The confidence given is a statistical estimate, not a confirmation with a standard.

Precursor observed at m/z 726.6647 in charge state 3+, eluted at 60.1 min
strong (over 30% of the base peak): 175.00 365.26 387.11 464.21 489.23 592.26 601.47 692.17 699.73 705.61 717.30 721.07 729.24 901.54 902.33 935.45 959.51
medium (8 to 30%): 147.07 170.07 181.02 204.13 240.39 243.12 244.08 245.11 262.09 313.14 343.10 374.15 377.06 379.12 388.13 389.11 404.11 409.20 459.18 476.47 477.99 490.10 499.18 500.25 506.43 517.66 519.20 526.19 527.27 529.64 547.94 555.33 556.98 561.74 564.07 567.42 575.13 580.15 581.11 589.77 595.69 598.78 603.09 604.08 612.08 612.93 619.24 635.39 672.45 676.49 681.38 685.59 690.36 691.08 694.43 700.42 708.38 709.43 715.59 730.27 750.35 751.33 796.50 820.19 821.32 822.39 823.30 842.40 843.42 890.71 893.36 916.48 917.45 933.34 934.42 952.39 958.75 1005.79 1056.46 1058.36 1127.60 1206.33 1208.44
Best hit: NM[+15.9949]DPLNDNVATLLHQSSDR and a sodium ion in place of a proton (+21.982 Da), position not fixed by the fragments 0.90
Protein match: Myosin-10 (MYH10, P35580)
Protein positions: 595-613
Species: Homo sapiens
Measured neutral mass: 2176.972 Da
Identified fragments: [(175.00, "y1"), (244.08, "b2-H2O"), (262.09, "b2"), (365.26, "y6 2+"), (377.06, "b3"), (464.21, "y4"), (526.19, "b9 2+"), (561.74, "b10 2+"), (592.26, "y5"), (601.47, "y16 3+"), (729.24, "y6"), (730.27, "y6 M+1"), (796.50, "y14 2+"), (842.40, "y7"), (843.42, "y7 M+1"), (901.54, "y16 2+ or b16 2+"), (952.39, "b8"), (1056.46, "y9"), (1127.60, "y10")]

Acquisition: The sample was prepared from Homo sapiens. Proteolysis was carried out with trypsin. How were the spectra acquired? On Orbitrap Fusion, using HCD. Fragment m/z values are accurate only to about 0.5.